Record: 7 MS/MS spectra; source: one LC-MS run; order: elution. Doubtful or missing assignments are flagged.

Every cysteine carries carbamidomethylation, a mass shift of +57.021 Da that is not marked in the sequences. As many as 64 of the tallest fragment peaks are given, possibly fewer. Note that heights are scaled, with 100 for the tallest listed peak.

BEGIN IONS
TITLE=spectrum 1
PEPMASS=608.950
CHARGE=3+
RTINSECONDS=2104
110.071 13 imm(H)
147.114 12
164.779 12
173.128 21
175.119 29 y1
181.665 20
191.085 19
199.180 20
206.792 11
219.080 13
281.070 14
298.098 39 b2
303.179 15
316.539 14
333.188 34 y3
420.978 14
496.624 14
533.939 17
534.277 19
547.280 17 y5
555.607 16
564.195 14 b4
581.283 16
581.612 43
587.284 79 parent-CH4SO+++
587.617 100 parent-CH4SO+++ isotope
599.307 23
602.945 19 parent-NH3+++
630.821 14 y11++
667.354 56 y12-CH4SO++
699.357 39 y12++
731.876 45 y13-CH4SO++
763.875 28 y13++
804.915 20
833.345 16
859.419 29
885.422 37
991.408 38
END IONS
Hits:
* CHEHRPELAM(+15.99)VDSAR at M+1: strong, 85%
Matched intensity: 53%
Protein: Isocitrate dehydrogenase [NADP] 2 (icd-2, O53611)
Order not fixed by the main ion series: C1-H2, R5-M10, V11-D12, S13-A14

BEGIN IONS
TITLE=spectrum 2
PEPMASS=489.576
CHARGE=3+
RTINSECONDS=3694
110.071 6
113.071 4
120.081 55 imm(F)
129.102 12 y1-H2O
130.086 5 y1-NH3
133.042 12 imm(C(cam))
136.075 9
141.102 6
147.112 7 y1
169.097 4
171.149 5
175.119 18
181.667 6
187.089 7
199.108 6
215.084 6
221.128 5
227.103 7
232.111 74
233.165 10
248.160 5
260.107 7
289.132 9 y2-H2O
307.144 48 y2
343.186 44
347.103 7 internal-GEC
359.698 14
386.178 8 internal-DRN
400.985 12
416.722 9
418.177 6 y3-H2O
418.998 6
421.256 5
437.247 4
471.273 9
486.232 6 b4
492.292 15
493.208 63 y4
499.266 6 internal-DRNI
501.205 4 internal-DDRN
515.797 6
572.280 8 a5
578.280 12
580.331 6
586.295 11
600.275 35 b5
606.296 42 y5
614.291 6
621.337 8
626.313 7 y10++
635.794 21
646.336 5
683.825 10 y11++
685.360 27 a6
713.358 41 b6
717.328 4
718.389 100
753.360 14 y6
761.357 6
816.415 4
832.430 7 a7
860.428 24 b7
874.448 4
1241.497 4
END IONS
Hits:
* VDDRNIFIGECK at M+1: very strong, 99%
Matched intensity: 48%
Protein: Restriction endonuclease (Rv3190c, O53336)
Order not fixed by the main ion series: D3-R4, G9-E10

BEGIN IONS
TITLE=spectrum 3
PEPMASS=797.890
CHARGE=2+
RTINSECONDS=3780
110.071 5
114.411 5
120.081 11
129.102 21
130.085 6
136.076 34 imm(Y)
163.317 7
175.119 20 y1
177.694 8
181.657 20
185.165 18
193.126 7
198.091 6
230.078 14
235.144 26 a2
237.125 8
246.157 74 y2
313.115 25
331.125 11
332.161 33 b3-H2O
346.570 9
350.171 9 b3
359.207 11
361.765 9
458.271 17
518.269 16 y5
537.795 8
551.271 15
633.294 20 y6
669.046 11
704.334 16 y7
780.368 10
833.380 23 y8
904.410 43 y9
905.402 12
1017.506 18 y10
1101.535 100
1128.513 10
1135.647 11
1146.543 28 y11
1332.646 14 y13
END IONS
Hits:
* VYSVELAEAN(+0.98)ASNAR: weak, 55%
* VYSVELAEANASN(+0.98)AR: weak, 40%
These differ only in where the modification sits.
Protein: Probable O-methyltransferase Rv1703c (Rv1703c, L0TAD5)

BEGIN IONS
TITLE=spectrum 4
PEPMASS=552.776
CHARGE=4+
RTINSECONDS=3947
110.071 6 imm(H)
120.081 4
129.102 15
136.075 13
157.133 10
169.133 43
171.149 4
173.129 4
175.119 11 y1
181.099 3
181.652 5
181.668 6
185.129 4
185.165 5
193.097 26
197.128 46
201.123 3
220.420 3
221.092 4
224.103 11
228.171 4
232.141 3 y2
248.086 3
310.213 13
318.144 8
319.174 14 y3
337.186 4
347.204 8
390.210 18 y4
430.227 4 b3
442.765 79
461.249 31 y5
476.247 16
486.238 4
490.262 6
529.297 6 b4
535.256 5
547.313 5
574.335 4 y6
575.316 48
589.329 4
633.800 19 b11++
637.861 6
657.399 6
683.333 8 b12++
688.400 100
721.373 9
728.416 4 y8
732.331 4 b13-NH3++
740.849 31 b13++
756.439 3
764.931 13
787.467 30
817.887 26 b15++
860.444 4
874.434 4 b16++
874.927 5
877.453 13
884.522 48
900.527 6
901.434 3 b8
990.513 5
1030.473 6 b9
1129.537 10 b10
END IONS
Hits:
* RCLVEGADEVHVDPGIAASGR: very strong, 99%
Matched intensity: 24%
Protein: Quinolinate synthase (nadA, P9WJK1)
Order not fixed by the main ion series: R1-L3, E5-D8, P14-G15

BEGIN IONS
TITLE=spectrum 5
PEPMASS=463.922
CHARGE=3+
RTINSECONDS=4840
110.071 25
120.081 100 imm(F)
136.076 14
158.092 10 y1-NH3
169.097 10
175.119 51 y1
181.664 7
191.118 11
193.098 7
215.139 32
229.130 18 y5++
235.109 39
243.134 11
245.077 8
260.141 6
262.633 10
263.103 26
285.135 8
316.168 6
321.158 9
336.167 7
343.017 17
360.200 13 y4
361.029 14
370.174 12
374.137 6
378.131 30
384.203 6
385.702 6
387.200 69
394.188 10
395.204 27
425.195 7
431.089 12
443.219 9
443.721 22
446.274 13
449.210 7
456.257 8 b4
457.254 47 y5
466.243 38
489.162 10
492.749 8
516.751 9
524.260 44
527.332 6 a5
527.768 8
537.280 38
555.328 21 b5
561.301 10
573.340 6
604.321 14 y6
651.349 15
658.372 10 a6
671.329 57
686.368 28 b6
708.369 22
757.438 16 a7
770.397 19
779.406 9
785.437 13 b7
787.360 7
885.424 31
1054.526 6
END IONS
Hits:
* RGELVMVFPGGAR at M+1: very strong, 99%
Matched intensity: 30%
Protein: Probable membrane protein (Rv1920, O53962)
Order not fixed by the main ion series: R1-L4, G10-A12

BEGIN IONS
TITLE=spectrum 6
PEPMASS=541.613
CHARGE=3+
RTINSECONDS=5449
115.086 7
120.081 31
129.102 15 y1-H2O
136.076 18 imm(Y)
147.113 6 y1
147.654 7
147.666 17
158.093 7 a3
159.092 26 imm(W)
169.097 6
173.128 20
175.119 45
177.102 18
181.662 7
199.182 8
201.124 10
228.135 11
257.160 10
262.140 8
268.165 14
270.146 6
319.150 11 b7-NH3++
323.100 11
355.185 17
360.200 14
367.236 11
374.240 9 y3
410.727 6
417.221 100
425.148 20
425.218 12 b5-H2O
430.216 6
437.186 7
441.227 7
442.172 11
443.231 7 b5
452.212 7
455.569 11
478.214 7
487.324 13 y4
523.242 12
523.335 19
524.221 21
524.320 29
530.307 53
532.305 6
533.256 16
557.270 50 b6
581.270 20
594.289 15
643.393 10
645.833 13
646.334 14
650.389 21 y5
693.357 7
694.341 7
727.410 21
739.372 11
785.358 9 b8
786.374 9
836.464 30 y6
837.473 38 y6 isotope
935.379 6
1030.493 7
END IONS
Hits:
* GGAEKNPMWYLNLK at M+2: very strong, 98%
Matched intensity: 26%
Protein: Deazaflavin-dependent nitroreductase (ddn, P9WP15)
Order not fixed by the main ion series: G1-K5, P7-M8, N12-L13

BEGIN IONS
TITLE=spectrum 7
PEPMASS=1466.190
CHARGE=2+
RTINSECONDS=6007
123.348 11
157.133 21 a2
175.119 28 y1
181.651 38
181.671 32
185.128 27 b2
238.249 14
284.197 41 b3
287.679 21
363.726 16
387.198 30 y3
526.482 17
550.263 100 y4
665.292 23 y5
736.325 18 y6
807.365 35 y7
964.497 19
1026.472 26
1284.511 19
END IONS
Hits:
* AIVLTGQGTAFCAGADLSGDAFAADYPDR at M+1: strong, 90%
Matched intensity: 60%
Protein: Probable enoyl-CoA hydratase EchA6 (echA6, P9WNP1)
Order not fixed by the main ion series: A1-I2, L4-F22, P27-D28

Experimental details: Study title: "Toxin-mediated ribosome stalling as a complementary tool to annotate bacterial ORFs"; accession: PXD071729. The specimen is from Mycobacterium tuberculosis H37Rv. Protease used: trypsin. Instrument used: Orbitrap Eclipse.